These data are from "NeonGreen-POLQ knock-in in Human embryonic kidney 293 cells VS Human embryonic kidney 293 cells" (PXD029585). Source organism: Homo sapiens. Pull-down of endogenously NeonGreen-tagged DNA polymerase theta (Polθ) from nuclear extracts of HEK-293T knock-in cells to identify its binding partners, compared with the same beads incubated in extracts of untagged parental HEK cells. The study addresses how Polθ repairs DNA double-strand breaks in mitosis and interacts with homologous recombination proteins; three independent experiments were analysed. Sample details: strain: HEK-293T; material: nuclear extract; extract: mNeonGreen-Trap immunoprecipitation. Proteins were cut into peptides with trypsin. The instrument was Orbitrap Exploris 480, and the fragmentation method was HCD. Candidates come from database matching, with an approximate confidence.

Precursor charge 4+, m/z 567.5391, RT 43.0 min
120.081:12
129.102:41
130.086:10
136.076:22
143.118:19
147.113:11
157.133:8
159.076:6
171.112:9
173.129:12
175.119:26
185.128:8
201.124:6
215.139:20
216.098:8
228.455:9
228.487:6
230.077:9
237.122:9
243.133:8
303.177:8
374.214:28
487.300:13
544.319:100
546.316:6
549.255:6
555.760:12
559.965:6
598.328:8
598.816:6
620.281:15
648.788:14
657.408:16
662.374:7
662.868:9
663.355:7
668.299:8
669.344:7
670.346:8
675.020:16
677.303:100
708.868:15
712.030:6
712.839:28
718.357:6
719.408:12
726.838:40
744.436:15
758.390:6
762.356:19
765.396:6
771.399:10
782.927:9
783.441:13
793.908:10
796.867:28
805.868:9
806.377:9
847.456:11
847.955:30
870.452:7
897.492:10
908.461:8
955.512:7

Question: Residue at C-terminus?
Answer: R (arginine).

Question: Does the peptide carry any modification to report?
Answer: The answer is no.

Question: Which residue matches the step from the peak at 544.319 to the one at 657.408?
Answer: The gap equals 113.089 and corresponds to leucine or isoleucine (L/I), which has a residue mass of 113.084.

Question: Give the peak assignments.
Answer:
143.118	internal VA-CO
157.133	internal LA-CO
159.076	a2
171.112	internal VA
173.129	internal VT-CO
175.119	y1
185.128	internal LA
201.124	internal VT
303.177	y2
374.214	y3
487.300	y4
544.319	y5
555.760	b10++
620.281	b11++
648.788	b12++
657.408	y6
668.299	b13-H2O++
670.346	b6
677.303	b13++
726.838	b14++
744.436	y7
762.356	b15++
771.399	b7
796.867	b16-H2O++
805.868	b16++
806.377	b16++ isotope
908.461	b8

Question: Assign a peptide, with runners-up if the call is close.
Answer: GEREVVTHSDEGGVASLGLAQR
Conf.: confident

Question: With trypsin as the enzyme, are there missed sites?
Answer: 1, located after R3.

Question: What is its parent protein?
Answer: Tastin (TROAP, Q12815), residues 263 to 284.

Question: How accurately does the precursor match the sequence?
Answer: m/z calculated: 567.5398. Resulting error: -1.3 ppm.

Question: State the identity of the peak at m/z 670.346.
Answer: What appears at m/z 670.346 is b6, namely the first 6 residues (GEREVV), charge 1+.